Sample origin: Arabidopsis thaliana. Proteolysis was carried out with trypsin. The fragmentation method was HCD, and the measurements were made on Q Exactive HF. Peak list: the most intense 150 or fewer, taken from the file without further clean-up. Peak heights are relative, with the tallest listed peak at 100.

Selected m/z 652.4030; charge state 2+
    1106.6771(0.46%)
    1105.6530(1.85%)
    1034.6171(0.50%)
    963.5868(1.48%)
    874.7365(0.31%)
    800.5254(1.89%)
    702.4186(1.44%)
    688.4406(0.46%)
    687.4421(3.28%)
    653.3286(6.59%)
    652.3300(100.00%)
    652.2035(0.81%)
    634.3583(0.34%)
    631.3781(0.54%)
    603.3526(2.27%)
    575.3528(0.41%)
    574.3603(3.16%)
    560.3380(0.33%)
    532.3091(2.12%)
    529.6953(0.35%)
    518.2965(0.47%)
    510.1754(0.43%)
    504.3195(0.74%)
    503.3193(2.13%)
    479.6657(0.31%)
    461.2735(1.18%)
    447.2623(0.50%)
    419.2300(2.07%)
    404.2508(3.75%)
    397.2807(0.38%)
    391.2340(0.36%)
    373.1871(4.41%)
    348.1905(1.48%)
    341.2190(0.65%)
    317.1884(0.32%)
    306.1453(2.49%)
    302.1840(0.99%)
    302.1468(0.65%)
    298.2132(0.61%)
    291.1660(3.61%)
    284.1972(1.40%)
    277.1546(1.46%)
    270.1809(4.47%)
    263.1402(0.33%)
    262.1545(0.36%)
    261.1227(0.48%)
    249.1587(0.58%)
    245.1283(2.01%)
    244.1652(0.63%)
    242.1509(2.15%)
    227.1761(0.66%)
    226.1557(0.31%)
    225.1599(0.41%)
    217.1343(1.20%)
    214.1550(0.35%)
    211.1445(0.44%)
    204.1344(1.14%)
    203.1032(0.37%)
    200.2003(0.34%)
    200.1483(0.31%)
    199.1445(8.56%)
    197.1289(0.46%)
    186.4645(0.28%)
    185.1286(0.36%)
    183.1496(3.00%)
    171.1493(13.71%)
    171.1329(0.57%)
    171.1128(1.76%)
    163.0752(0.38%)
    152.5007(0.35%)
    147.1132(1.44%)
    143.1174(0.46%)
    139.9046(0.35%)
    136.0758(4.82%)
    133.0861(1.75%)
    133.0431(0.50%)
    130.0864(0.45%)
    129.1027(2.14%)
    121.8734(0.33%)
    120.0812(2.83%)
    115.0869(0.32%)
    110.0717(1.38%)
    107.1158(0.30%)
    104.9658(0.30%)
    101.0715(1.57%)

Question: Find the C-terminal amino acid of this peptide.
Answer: K, lysine.

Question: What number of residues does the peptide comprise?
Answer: The peptide is 13 residues long.

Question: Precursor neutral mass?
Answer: The neutral mass is 1302.791 Da, from (m/z − 1.00728) × 2.

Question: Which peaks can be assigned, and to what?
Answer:
129.1027  y1-H2O
130.0864  y1-NH3
136.0758  Y immonium
143.1174  VA-CO internal
147.1132  y1
171.1128  VA internal
171.1493  a2
185.1286  LA internal
199.1445  b2
200.1483  b2 iso1
204.1344  y2
227.1761  LL internal
242.1509  VAA internal
249.1587  YL-CO internal
270.1809  b3
277.1546  YL internal
284.1972  LAV internal
291.1660  y3
298.2132  LLA internal
306.1453  AAY internal
341.2190  b4
348.1905  AYL internal
397.2807  LLAV internal
404.2508  y4
419.2300  AAYL internal
461.2735  AYLL internal
503.3193  y5
504.3195  y5 iso1
574.3603  y6
687.4421  y7
688.4406  y7 iso1
800.5254  y8
963.5868  y9
1034.6171  y10
1105.6530  y11

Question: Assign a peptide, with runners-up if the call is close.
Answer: VVAAYLLAVLSGK (99%)

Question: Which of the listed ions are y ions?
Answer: y1, y2, y3, y4, y5, y6, y7, y8, y9, y10 and y11.

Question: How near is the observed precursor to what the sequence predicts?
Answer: The calculated m/z is 652.4028, so the error is +0.2 ppm.